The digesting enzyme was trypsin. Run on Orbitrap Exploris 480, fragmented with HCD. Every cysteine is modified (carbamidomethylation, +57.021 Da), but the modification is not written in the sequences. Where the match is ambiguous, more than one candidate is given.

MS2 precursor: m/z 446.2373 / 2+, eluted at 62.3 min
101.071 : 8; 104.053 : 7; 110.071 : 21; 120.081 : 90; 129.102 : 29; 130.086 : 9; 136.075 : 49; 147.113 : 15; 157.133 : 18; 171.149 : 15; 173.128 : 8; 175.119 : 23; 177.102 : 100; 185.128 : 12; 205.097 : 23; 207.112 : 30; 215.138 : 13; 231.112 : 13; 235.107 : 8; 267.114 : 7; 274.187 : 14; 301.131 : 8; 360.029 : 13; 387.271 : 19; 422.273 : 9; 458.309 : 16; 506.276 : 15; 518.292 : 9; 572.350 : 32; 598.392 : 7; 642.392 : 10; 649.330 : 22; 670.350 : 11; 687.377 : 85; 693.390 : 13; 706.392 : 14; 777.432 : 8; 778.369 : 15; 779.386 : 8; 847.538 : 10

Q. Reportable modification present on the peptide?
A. No.

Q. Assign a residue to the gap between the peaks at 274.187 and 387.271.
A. Gap: 113.084 | Match: leucine or isoleucine (L/I) | Residue mass: 113.084

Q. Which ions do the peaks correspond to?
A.
175.119	y1 +R
274.187	y2 +V
387.271	y3 +L
458.309	y4 +A
572.350	y5 +N
687.377	y6 +D
205.097	b2 +GF
670.350	y6-NH3
177.102	a2
157.133	internal-AL-CO
185.128	internal-AL
120.081	imm. F

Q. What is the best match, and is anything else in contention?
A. GFDNALVR
Posterior probability: 99%

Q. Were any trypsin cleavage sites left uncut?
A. Zero missed sites.

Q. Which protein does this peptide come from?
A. Probable branched-chain-amino-acid aminotransferase (ilvE, Q1MJN7, Rhizobium johnstonii), residues 176 to 183 (shared; other genes: 18).

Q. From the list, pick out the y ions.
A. y1, y2, y3, y4, y5 and y6.

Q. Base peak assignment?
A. The identity of the m/z 177.102 peak is a2: the first 2 residues (GF), charge 1+, minus CO.